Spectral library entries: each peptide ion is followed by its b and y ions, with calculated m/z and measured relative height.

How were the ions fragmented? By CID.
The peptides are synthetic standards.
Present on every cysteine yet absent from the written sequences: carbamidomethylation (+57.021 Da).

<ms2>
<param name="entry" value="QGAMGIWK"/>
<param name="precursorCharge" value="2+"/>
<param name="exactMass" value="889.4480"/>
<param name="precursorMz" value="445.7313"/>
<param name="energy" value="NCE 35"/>
<mz_array>147.113 186.087 252.152 257.124 317.673 333.192 353.191 388.165 446.276 503.298 558.270 634.338 705.375 744.350 762.397</mz_array>
<intensity_array>897 143 39 315 478 7529 464 185 15 9999 272 1284 443 247 278</intensity_array>
<assignment>"y1" "b2" "y4 2+" "b3" "y5 2+" "y2" "y6 2+" "b4" "y3" "y4" "b6" "y5" "y6" "b7" "y7"</assignment>
</ms2>

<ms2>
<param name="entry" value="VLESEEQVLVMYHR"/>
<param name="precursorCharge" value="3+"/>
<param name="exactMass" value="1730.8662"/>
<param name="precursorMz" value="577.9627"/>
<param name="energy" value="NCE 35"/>
<mz_array>175.119 213.160 238.124 303.644 312.178 342.202 353.179 409.721 429.234 459.255 475.241 523.284 558.277 606.282 652.327 687.320 695.843 705.350 760.364 779.385 815.378 816.906 914.447 917.503 1027.531 1045.561 1126.599 1174.604 1303.646</mz_array>
<intensity_array>33 687 4 19 74 148 173 82 50 39 255 31 110 238 196 50 1815 85 9999 21 89 1239 121 23 71 24 17 2 4</intensity_array>
<assignment>"y1" "b2" "y3 2+" "y4 2+" "y2" "b3" "y5 2+" "y6 2+" "b4" "y7 2+" "y3" "y8 2+" "b5" "y4" "y10 2+" "b6" "y11 2+" "y5" "y12 2+" "b13 2+" "b7" "y13 2+" "b8" "y7" "b9" "y8" "b10" "y9" "y10"</assignment>
</ms2>

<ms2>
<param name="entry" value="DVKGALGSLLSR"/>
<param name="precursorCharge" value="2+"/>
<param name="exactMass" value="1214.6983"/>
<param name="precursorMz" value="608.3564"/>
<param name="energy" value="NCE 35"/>
<mz_array>175.119 215.103 262.151 321.184 343.198 373.232 375.235 400.219 421.243 437.261 471.256 477.785 488.319 501.309 521.301 550.843 575.351 584.340 632.373 641.362 728.394 745.457 816.494 841.478 873.515 954.562 1001.610 1041.594</mz_array>
<intensity_array>46 48 303 6 185 8 259 408 5 7 915 30 333 9999 17 8095 744 1394 4108 261 123 2842 1311 117 8539 162 484 73</intensity_array>
<assignment>"y1" "b2" "y2" "b7 2+" "b3" "y7 2+" "y3" "b4" "b9 2+" "y9 2+" "b5" "b10 2+" "y4" "y10 2+" "b11 2+" "y11 2+" "y5" "b6" "y6" "b7" "b8" "y7" "y8" "b9" "y9" "b10" "y10" "b11"</assignment>
</ms2>

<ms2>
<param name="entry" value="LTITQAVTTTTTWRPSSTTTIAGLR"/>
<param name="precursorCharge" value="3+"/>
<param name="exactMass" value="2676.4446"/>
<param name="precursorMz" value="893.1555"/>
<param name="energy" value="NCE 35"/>
<mz_array>288.203 328.223 345.224 366.224 416.262 429.271 460.264 503.780 529.346 552.306 557.329 628.366 630.357 630.393 723.397 727.435 731.441 773.920 787.930 824.444 828.483 832.489 874.968 879.973 919.521 925.492 929.530 976.016 1006.553 1024.537 1030.578 1103.605 1167.121 1232.673 1252.174 1418.753 1445.786 1574.854</mz_array>
<intensity_array>9 98 35 33 80 432 70 60 141 125 315 933 5952 5952 2632 743 183 2218 1855 2522 395 248 2291 86 129 4423 168 9999 129 51 164 2915 569 2468 144 377 13 131</intensity_array>
<assignment>"y2" "b3" "y3" "y7 2+" "y4" "b4" "y9 2+" "y10 2+" "y5" "y11 2+" "b5" "b6" "y12 2+" "y6" "y13 2+" "b7" "y7" "y14 2+" "b14 2+" "y15 2+" "b8" "y8" "y16 2+" "b16 2+" "y9" "y17 2+" "b9" "y18 2+" "y10" "b19 2+" "b10" "y11" "b22 2+" "b12" "b24 2+" "b13" "y13" "b14"</assignment>
</ms2>

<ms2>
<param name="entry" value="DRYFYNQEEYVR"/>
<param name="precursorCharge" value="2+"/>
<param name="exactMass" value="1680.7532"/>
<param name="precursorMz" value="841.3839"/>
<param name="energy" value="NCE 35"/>
<mz_array>272.135 274.187 412.201 430.190 435.199 437.251 469.222 494.220 550.754 558.741 566.293 582.267 623.262 624.288 695.336 705.820 745.330 754.328 783.870 823.394 859.373 937.437 987.432 1100.501 1116.474 1245.517 1247.569 1408.580 1410.632 1507.649</mz_array>
<intensity_array>70 25 3 3 38 510 4 14 41 28 669 93 35 11 193 25 168 34 9999 174 172 533 166 637 567 702 447 227 570 396</intensity_array>
<assignment>"b2" "y2" "y6 2+" "b6 2+" "b3" "y3" "y7 2+" "b7 2+" "y8 2+" "b8 2+" "y4" "b4" "b9 2+" "y9 2+" "y5" "y10 2+" "b5" "b11 2+" "y11 2+" "y6" "b6" "y7" "b7" "y8" "b8" "b9" "y9" "b10" "y10" "b11"</assignment>
</ms2>

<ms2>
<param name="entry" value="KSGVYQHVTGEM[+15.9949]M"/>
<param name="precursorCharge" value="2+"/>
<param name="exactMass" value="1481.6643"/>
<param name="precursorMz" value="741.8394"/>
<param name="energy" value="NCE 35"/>
<mz_array>216.134 273.156 297.094 332.177 372.224 400.706 426.136 450.240 483.158 500.764 529.275 535.287 556.231 584.205 593.796 634.276 663.346 667.314 683.274 800.405 820.333 899.473 948.391 1000.521 1057.542 1111.455 1186.585 1210.523 1267.545 1354.577</mz_array>
<intensity_array>86 51 2744 57 625 132 422 253 1251 513 492 1024 389 5663 3286 176 2289 6122 1844 2978 4304 9999 702 4755 1116 2373 3693 234 866 1575</intensity_array>
<assignment>"b2" "b3" "y2" "b6 2+" "b4" "b7 2+" "y3" "b8 2+" "y4" "b9 2+" "b10 2+" "b5" "y9 2+" "y5" "b11 2+" "y11 2+" "b6" "b12 2+" "y6" "b7" "y7" "b8" "y8" "b9" "b10" "y9" "b11" "y10" "y11" "y12"</assignment>
</ms2>

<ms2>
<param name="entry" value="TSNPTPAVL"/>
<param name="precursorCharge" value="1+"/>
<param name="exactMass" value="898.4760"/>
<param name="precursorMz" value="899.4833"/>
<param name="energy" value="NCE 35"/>
<mz_array>302.207 303.130 399.260 400.183 500.308 501.230 597.361 598.283 669.320 711.404 768.389 798.436</mz_array>
<intensity_array>4 50 3525 134 69 850 5746 253 1401 2118 9999 59</intensity_array>
<assignment>"y3" "b3" "y4" "b4" "y5" "b5" "y6" "b6" "b7" "y7" "b8" "y8"</assignment>
</ms2>